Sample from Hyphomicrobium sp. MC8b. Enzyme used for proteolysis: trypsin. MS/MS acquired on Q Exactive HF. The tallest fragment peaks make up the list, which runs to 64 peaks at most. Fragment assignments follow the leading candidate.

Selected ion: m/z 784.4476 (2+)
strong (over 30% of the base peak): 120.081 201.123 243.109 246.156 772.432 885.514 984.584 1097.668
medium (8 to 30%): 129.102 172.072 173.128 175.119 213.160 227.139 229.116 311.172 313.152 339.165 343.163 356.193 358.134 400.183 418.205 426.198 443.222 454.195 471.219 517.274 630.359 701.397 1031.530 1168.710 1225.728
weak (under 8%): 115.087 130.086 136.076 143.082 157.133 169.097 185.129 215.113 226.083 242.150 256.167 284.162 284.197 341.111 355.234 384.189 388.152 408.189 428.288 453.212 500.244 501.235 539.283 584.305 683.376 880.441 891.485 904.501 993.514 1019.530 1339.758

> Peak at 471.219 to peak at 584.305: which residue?
Gap 113.086: leucine or isoleucine (L/I), residue mass 113.084.

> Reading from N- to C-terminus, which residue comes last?
R (arginine).

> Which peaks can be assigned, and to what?
175.119: y1 +R, 246.156: y2 +A, 418.205: y4 +GD, 517.274: y5 +V, 630.359: y6 +I, 701.397: y7 +A, 772.432: y8 +A, 885.514: y9 +L, 984.584: y10 +V, 1097.668: y11 +I, 1168.710: y12 +A, 1225.728: y13 +G, 1339.758: y14 +N, 229.116: b2 +DI, 343.163: b3 +N, 400.183: b4 +G, 471.219: b5 +A, 584.305: b6 +I, 683.376: b7 +V, 500.244: y5-NH3, 453.212: b5-H2O, 454.195: b5-NH3, 201.123: a2, 443.222: a5, 115.087: internal AA-CO, 143.082: internal AA, 157.133: internal AI-CO, 172.072: internal NG, 185.129: internal AI, 213.160: internal IV, 242.150: internal GAI, 243.109: internal NGA, 256.167: internal LAA, 284.197: internal AIV, 355.234: internal VLAA, 356.193: internal INGA

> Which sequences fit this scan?
DINGAIVLAAIVGDAR
Est. probability: 99%
Other possibilities: n/a

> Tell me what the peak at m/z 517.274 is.
The signal at m/z 517.274 is annotated y5: the last 5 residues (VGDAR), charge 1+.

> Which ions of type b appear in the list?
b2, b3, b4, b5, b6 and b7.

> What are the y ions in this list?
y1, y2, y4, y5, y6, y7, y8, y9, y10, y11, y12, y13 and y14.